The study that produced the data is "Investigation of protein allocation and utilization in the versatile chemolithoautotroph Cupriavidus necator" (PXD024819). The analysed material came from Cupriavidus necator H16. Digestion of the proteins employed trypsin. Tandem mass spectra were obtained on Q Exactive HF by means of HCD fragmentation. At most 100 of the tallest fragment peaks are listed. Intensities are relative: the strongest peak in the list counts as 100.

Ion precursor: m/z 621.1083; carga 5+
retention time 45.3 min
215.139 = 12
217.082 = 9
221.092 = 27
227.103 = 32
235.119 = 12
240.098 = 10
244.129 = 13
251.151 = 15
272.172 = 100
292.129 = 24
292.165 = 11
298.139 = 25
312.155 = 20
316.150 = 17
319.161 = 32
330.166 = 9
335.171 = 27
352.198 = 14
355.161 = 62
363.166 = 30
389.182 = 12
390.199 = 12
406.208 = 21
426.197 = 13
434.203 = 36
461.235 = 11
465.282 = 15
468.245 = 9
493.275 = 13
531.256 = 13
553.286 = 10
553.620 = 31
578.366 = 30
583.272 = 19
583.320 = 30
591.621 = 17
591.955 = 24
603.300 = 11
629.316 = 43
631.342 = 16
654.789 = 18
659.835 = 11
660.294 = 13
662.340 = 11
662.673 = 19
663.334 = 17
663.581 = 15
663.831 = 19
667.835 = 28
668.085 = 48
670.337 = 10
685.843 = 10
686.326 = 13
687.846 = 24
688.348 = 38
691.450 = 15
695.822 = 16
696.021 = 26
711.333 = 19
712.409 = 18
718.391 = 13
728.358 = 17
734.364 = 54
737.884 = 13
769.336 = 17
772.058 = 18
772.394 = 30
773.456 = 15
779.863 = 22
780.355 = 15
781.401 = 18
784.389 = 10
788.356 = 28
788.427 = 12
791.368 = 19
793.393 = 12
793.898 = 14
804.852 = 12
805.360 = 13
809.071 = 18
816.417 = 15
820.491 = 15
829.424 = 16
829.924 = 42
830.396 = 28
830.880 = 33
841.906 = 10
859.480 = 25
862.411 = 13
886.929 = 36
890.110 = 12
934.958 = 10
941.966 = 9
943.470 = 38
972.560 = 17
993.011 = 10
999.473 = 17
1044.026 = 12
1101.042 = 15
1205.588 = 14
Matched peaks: [(292.129, "int AGY"), (298.139, "int APE"), (312.155, "int IDT-H2O"), (316.150, "int DTV"), (319.161, "y3+"), (330.166, "int IDT"), (335.171, "a4+"), (352.198, "int LTH"), (355.161, "int PEQ"), (363.166, "b4+"), (389.182, "int GYAP"), (390.199, "y4+"), (406.208, "a5+"), (426.197, "int APEQ"), (434.203, "b5+"), (461.235, "y5+"), (465.282, "int LLTH"), (468.245, "int PEQI"), (531.256, "b6+"), (583.272, "int PEQID"), (591.621, "y17+++"), (591.955, "y17+++ iso1"), (629.316, "y18+++"), (631.342, "y7+"), (654.789, "y13++"), (660.294, "b7+"), (662.340, "y19+++"), (662.673, "y19+++ iso1"), (696.021, "y20+++"), (711.333, "y14++"), (734.364, "y21+++"), (772.058, "y22+++"), (772.394, "y22+++ iso1"), (779.863, "y15++"), (788.356, "b8+"), (791.368, "y8+"), (862.411, "y9+"), (886.929, "y17++"), (890.110, "y25+++"), (934.958, "y18-NH3++"), (943.470, "y18++"), (993.011, "y19++"), (999.473, "y10+"), (1101.042, "y21++")]
Leading candidate: AAGYAPEQIDTVLLTHLHGDHAC(cam)GLAAN(deam)GK
Assignment confidence: fairly confident, 95%
Mods: carbamidomethylation on C23 and deamidation on N28
Molecular formula: C134H209N39O44S
Theoretical neutral mass: 3100.5036 Da
Mass error: +0.5 ppm
Matched intensity: 47%
Cleavages seen: 20 of 29
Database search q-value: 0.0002
Protein match: MBL fold metallo-hydrolase (H16_B0067, Q0K551)
Species: Cupriavidus necator